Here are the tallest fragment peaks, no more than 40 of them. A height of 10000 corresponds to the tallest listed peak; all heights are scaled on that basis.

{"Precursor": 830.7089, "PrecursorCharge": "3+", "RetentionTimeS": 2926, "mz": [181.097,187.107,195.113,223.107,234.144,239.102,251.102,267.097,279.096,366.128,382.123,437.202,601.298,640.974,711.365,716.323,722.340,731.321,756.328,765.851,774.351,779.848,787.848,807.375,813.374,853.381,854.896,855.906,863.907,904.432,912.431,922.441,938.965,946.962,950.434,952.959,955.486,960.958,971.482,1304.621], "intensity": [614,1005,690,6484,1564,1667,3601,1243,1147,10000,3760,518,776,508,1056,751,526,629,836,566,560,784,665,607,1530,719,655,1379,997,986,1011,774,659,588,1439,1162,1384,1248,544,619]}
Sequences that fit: {"SYDVPPPPM(ox)E(cam)PDHPFYSNISK": "25%", "SYDVPPPPM(ox)EPDH(cam)PFYSNISK": "5%", "anything else": "70%"}
Measured neutral mass: 2489.105 Da
Identified fragments for the leading candidate: 366.128 is b3 | 223.107 is a2 | 251.102 is b2 | 234.144 is y2 | 955.486 is y8 | 279.096 is internal YD | 711.365 is y6 | 195.113 is internal PP | 1304.621 is y11

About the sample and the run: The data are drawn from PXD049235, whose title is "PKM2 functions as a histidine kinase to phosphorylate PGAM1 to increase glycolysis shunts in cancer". Taxonomy: Homo sapiens. The study asks how PGAM1 activity is upregulated in tumour cells and shows that PKM2 acts as a histidine kinase that phosphorylates PGAM1 at H11, which requires prior Src-mediated Y119 phosphorylation. Conditions of this sample: strain: A549; material: cells; extract: PGAM1 immunoprecipitate, in-gel digest. Cleavage enzyme: trypsin. Fragment spectra were generated by HCD and measured on Q Exactive HF.